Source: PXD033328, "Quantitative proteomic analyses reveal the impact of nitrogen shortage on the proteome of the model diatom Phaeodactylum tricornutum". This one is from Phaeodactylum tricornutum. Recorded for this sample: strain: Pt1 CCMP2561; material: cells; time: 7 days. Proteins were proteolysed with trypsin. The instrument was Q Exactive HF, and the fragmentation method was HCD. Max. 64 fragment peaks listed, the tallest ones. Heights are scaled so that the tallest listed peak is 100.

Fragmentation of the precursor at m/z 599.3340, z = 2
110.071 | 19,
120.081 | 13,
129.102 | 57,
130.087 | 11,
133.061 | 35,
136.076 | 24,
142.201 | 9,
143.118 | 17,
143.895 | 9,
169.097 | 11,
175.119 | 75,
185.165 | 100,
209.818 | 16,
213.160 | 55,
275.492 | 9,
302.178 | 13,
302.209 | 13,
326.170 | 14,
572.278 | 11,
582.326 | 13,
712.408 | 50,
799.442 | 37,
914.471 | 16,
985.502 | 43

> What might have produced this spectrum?
* VLADSPAIQQR | 99%

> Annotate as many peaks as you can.
int. PA at 169.10; y1+ at 175.12; a2+ at 185.17; b2+ at 213.16; y6+ at 712.41; y7+ at 799.44; y8+ at 914.47; y9+ at 985.50